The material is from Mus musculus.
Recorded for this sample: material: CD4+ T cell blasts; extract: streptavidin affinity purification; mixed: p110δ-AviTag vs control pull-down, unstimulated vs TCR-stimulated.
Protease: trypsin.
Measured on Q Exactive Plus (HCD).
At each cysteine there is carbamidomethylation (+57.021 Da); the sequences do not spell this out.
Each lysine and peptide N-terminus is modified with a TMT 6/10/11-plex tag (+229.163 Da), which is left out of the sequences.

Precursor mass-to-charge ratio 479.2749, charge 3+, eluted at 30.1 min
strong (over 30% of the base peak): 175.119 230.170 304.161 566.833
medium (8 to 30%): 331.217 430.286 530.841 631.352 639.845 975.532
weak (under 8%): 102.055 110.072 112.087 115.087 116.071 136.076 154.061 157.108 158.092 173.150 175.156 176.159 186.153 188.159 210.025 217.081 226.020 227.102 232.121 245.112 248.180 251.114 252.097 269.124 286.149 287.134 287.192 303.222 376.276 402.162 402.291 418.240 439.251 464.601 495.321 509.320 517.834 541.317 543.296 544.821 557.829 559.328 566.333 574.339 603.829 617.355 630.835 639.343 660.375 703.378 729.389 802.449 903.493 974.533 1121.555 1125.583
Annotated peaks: y1 +R (175.119), y2 +E (304.161), y5²⁺ +TKD (439.251), b1 +T (331.217), b2 +V (430.286), b3 +E (559.328), b4 +T (660.375), b5²⁺ +K (509.320), b6²⁺ +D (566.833), b7²⁺ +E (631.352), y1-H2O (157.108), y1-NH3 (158.092), y2-H2O (286.149), y2-NH3 (287.134), y3-NH3 (402.162), b3-H2O (541.317), b6-H2O²⁺ (557.829), a1 (303.222), a2 (402.291), int. TKD (574.339), int. ETKD (703.378), immonium E (102.055), immonium R-NH3 (112.087), whole tag (230.170)
Proposed peptide: TVETKDER
Certainty: 99%
Calculated monoisotopic mass: 1434.8084 Da
Precursor mass error: -3.8 ppm
Backbone bonds with an ion: 7 of 7
From protein: Bridging integrator 2 (Bin2, D3Z6Q9)
Organism: Mus musculus
Measured neutral mass: 1434.803 Da
Order taken from the database: none